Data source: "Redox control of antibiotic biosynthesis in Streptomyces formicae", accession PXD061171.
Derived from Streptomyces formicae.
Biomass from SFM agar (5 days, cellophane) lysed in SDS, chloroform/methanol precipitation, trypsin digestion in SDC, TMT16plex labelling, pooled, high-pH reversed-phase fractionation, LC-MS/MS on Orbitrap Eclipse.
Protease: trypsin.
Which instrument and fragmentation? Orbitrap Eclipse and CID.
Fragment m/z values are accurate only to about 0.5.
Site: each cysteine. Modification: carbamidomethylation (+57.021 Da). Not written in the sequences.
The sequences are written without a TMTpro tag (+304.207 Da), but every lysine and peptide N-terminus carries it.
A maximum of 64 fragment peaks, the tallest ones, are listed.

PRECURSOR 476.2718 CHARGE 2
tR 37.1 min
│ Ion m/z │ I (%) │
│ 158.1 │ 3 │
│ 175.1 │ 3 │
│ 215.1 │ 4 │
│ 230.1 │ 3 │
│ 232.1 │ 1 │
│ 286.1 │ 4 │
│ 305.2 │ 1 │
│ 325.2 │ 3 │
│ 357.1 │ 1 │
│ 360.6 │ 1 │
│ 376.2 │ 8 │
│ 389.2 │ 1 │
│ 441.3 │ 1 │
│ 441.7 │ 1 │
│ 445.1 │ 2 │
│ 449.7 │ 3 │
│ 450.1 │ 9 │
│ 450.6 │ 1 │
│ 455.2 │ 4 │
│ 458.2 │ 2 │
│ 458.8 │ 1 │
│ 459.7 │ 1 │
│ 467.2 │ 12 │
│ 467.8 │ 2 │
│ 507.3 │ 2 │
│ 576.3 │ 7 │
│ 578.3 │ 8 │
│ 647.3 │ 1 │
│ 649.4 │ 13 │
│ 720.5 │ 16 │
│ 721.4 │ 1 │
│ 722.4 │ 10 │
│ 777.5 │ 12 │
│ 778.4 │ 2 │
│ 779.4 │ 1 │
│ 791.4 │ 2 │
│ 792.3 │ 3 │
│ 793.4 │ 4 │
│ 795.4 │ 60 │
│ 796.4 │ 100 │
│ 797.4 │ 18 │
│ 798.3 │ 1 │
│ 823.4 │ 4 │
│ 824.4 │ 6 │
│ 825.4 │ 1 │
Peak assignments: 175.1 -> y1 +R | 232.1 -> y2 +G | 576.3 -> y6 | 376.2 -> b1 +A | 507.3 -> b2 +M | 578.3 -> b3 +A | 649.4 -> b4 +A | 720.5 -> b5 +A | 777.5 -> b6 +G | 158.1 -> y1-NH3 | 215.1 -> y2-NH3 | 286.1 -> y3-NH3 | 467.2 -> precursor-H2O^2 | 721.4 -> b5 iso1 | 778.4 -> b6 iso1
Candidate: AMAAAGR
How sure: near certain, 99%
Chemical formula: C33[13C]7H71N11[15N]2O11S; Calculated mass: 950.5292 Da; Intensity explained: 27%; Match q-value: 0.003; From protein: O-methyltransferase (KY5_6672c, A0A291QIR9); Position in protein: 265-271; Taxon: Streptomyces formicae; Neutral mass: 950.529 Da; Residues the ladder does not order: none